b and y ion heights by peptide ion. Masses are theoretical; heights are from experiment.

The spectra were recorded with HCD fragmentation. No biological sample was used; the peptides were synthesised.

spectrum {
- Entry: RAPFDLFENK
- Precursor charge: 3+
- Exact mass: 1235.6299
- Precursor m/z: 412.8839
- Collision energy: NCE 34
M/Z	int	annotation
147.113	224	y1
228.146	674	b2
261.156	312	y2
325.198	97	b3
390.198	148	y3
472.267	219	b4
537.267	340	y4
587.294	999	b5
650.351	39	y5
700.378	58	b6
}

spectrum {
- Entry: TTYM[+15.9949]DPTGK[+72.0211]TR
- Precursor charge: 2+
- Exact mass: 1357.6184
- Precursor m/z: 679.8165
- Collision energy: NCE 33
M/Z	int	annotation
175.119	56	y1
203.103	75	b2
276.167	57	y2
366.166	37	b3
366.206	50	y6++
423.719	7	y7++
476.283	23	y3
497.237	20	y8++
513.201	24	b4
533.304	77	y4
578.769	27	y9++
628.228	15	b5
634.352	70	y5
731.405	999	y6
846.432	360	y7
993.467	182	y8
1156.530	81	y9
}

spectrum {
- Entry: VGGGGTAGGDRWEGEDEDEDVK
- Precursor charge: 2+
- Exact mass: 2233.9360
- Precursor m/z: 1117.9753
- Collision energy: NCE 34
M/Z	int	annotation
147.113	540	y1
246.181	999	y2
490.251	327	y4
995.388	314	b20++
1071.497	408	b12
1200.539	347	b13
1501.630	540	b16
1745.700	303	b18
1989.769	293	b20
}

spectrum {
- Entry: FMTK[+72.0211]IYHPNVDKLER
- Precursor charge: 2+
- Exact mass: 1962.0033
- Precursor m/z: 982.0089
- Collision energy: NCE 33
M/Z	int	annotation
175.119	188	y1
279.116	108	b2
545.341	174	y4
554.299	117	y9++
580.280	75	b4
693.364	56	b5
842.954	90	y13++
970.532	999	y8
993.486	83	b7
1107.591	275	y9
1270.654	397	y10
1383.738	149	y11
}